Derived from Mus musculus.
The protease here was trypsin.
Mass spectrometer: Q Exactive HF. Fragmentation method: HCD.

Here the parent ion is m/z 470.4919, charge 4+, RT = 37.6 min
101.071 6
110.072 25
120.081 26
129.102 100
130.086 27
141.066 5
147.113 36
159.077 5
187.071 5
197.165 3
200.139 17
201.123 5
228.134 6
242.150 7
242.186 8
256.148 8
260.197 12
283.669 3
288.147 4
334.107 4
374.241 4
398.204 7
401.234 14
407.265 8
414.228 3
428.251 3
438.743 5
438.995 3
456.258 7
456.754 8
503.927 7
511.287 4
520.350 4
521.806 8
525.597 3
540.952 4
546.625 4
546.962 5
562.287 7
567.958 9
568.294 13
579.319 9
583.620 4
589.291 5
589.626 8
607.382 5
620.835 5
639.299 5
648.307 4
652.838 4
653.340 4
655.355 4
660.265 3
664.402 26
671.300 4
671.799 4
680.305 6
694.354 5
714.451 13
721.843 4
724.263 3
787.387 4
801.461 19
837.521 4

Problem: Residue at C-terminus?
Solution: Lysine (K)

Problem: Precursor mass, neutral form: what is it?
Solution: Result 1877.938 Da; calc: (m/z − 1.00728) × 4.

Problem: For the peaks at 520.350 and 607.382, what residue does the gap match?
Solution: Gap 87.032: serine (S), residue mass 87.032.

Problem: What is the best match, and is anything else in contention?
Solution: LKGEM(ox)M(ox)DLQHGSLFLK 99%

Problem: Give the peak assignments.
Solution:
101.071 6 imm(Q)
110.072 25 imm(H)
120.081 26 imm(F)
129.102 100 y1-H2O
130.086 27 y1-NH3
141.066 5 none
147.113 36 y1
159.077 5 int GE-CO
187.071 5 int GE
197.165 3 none
200.139 17 none
201.123 5 int SL
228.134 6 none
242.150 7 int LQ
242.186 8 b2
256.148 8 none
260.197 12 y2
283.669 3 none
288.147 4 b5^2
334.107 4 int GEM(ox)
374.241 4 int LFL
398.204 7 none
401.234 14 y7^2
407.265 8 y3
414.228 3 none
428.251 3 b4
438.743 5 none
438.995 3 none
456.258 7 y8-H2O^2
456.754 8 y8-NH3^2
503.927 7 none
511.287 4 b5-CH4SO
520.350 4 y4
521.806 8 y9^2
525.597 3 none
540.952 4 none
546.625 4 none
546.962 5 none
562.287 7 none
567.958 9 none
568.294 13 none
579.319 9 y10^2
583.620 4 none
589.291 5 y15^3
589.626 8 y15^3+i
607.382 5 y5
620.835 5 y11-CH4SO^2
639.299 5 none
648.307 4 none
652.838 4 y11^2
653.340 4 y11^2+i
655.355 4 none
660.265 3 none
664.402 26 y6
671.300 4 b12-H2O^2
671.799 4 b12-NH3^2
680.305 6 b12^2
694.354 5 none
714.451 13 none
721.843 4 none
724.263 3 none
787.387 4 none
801.461 19 y7
837.521 4 none

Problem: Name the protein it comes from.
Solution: L-lactate dehydrogenase A chain (Ldha, P06151), residues 58 to 73.

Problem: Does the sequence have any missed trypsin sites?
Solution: The enzyme failed to cut after K2, giving a count of 1.

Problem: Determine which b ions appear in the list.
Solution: b2, b4, b5 and b12.

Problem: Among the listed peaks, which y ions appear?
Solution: y1, y2, y3, y4, y5, y6, y7, y9, y10, y11 and y15.